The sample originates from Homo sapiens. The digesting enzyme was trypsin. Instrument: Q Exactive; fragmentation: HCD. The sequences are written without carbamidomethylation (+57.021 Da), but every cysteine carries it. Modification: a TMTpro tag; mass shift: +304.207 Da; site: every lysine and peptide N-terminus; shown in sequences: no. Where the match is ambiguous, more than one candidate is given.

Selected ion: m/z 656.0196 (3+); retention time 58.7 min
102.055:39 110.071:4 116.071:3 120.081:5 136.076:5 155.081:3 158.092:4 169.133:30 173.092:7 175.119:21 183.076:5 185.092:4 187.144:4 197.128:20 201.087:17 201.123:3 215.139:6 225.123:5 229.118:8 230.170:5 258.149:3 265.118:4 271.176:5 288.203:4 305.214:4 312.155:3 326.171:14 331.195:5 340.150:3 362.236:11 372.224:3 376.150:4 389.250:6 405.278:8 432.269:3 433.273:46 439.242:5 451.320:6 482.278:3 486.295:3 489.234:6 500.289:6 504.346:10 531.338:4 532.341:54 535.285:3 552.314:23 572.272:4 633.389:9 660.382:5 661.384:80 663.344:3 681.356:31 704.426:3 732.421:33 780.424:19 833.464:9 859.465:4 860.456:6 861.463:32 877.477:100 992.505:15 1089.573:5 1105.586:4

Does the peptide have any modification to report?
No reportable modification.

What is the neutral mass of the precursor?
Result 1965.037 Da; calc: (m/z − 1.00728) × 3.

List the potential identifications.
GAVEAELDPVEYTLR 99%

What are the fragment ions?
y1+	175.119
y2+	288.203
y3+	389.250
y4+	552.314
y5+	681.356
y6+	780.424
y7+	877.477
y7++	439.242
y8+	992.505
y9+	1105.586
b1+	362.236
b2+	433.273
b3+	532.341
b4+	661.384
b5+	732.421
b6+	861.463
b8+	1089.573
y1-NH3+	158.092
y2-NH3+	271.176
y3-NH3+	372.224
y4-NH3+	535.285
y5-H2O+	663.344
y7-H2O+	859.465
y7-NH3+	860.456
a2+	405.278
a3+	504.346
a4+	633.389
a5+	704.426
a6+	833.464
internal PV-CO	169.133
internal EA-CO	173.092
internal EA-H2O	183.076
internal TL-CO	187.144
internal PV	197.128
internal EA	201.087
internal VE-CO	201.123
internal TL	215.139
internal VE	229.118
internal YT	265.118
internal DPV	312.155
internal LDP	326.171
internal PVEY	489.234
immonium E	102.055
immonium Y	136.076
cleaved tag	305.214

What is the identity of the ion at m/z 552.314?
m/z 552.314 is labelled y4+, which refers to the last 4 residues (YTLR), charge 1+.